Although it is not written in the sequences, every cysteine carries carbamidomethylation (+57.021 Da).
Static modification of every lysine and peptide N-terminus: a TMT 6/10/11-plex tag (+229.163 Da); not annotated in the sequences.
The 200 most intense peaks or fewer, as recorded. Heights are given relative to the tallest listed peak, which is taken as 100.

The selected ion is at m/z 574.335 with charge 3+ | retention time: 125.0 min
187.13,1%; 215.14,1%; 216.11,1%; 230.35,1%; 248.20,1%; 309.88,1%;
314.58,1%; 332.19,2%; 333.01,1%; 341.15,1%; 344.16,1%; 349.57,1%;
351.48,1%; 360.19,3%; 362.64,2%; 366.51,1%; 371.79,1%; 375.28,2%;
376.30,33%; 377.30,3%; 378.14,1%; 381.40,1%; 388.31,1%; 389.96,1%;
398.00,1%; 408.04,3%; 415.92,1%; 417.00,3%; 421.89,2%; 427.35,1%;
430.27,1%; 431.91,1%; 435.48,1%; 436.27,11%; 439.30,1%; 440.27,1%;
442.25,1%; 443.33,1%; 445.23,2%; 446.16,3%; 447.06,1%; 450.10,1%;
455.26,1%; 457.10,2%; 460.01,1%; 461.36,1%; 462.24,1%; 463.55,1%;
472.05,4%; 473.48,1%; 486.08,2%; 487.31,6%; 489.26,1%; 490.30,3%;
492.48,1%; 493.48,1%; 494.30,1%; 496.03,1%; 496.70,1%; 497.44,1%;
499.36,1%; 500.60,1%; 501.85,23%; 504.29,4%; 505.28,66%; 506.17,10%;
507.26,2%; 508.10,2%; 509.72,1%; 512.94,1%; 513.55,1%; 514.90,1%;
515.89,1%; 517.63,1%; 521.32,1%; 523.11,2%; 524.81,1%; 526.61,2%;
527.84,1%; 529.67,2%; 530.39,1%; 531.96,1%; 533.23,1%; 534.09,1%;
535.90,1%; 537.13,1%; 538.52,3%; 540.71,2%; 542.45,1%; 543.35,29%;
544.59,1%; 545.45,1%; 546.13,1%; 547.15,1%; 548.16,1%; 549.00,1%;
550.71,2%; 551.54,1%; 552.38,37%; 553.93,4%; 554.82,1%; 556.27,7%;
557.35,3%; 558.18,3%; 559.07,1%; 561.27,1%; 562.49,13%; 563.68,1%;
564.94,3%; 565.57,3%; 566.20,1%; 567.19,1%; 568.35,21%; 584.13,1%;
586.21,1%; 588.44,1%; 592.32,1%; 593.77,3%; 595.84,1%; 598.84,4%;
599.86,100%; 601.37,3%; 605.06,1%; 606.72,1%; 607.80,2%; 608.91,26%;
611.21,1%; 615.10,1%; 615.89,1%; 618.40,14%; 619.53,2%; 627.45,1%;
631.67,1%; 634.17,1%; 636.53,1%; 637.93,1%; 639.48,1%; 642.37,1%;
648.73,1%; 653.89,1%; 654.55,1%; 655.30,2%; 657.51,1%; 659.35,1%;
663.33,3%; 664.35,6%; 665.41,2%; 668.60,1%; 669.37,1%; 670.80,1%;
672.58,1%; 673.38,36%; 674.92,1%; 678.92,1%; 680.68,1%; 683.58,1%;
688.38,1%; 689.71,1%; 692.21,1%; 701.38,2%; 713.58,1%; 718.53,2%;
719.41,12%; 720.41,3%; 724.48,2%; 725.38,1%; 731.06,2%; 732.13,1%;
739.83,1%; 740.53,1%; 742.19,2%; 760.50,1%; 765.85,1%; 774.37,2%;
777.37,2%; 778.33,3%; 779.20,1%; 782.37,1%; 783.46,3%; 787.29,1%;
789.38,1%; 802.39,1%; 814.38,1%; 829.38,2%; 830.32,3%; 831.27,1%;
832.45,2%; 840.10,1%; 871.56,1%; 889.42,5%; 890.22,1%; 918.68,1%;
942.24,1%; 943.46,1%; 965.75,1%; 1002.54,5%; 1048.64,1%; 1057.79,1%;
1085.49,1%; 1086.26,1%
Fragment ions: 376.30 y(1); 505.28 y(2); 618.40 y(3); 719.41 y(4); 360.19 y(4)(2+); 490.30 y(6)(2+); 655.30 b(5); 889.42 b(7); 445.23 b(7)(2+); 1002.54 b(8); 501.85 b(8)(2+); 552.38 b(9)(2+); 608.91 b(10)(2+); 673.38 b(11)(2+); 487.31 y(2)-H2O; 601.37 y(3)-NH3; 701.38 y(4)-H2O; 436.27 b(7)-H2O(2+); 543.35 b(9)-H2O(2+); 599.86 b(10)-H2O(2+); 664.35 b(11)-H2O(2+); 556.27 a(4); 568.35 parent-H2O(3+); 377.30 y(1) isotope; 506.17 y(2) isotope; 619.53 y(3) isotope; 720.41 y(4) isotope; 890.22 b(7) isotope
Match: APDAASFLTLEK (confidence 99%)
Elemental formula: C73[13C]8H131N15[15N]2O23 | Calculated monoisotopic mass: 1719.9813 Da | Intensity explained: 66% | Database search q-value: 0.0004 | Source protein: KxDL domain-containing protein (PAPYR_3964, A0ABQ8UQS7) | Position in protein: 87-98 | Observed mass: 1719.983 Da

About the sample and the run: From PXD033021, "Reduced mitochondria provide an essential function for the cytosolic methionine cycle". The origin of the sample is Paratrimastix pyriformis. Sample details: material: cells; tmt channels: differential centrifugation subcellular fractions (LOPIT). For digestion, trypsin was used. The instrument in this experiment was Orbitrap Fusion; ions were fragmented by CID. Fragment masses are of low resolution, good to about 0.5 m/z.